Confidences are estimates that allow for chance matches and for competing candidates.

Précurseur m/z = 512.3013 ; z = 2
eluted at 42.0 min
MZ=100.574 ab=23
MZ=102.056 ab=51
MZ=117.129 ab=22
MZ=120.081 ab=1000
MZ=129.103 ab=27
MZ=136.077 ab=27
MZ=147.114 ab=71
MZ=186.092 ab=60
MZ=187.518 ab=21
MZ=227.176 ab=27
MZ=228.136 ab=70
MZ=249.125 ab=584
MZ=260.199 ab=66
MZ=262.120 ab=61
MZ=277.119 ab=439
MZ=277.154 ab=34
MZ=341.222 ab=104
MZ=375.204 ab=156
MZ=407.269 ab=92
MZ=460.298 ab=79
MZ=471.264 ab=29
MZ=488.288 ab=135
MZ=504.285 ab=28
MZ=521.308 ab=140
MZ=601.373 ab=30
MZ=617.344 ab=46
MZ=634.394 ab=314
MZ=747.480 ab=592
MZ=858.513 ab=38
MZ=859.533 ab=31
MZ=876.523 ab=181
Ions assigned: 102.056 imm(E) | 120.081 imm(F) | 129.103 y1-18 | 147.114 y1 | 227.176 internal IL | 228.136 internal LN | 249.125 a2 | 260.199 y2 | 262.120 internal NF | 277.119 b2 | 341.222 internal ILN | 375.204 internal LNF | 407.269 y3 | 488.288 internal ILNF | 504.285 y4-17 | 521.308 y4 | 634.394 y5 | 747.480 y6 | 858.513 y7-18 | 876.523 y7
Peptide: FEILNFIK (prob. 99%)
PTMs: none
Intensity explained: 91%
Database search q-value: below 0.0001
Neutral mass: 1022.588 Da
Stretches of unproven order: none

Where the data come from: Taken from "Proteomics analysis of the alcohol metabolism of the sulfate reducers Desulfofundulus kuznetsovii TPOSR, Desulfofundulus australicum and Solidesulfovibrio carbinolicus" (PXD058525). The sample: material: cells; genotype: wild type; treatment: electron donor: methanol; dose: 20 mM; medium: sulfate basal medium with cobalt and vitamin B12; time: mid-exponential phase. Protease used: trypsin. Spectra from Orbitrap Exploris 480, fragmentation method HCD.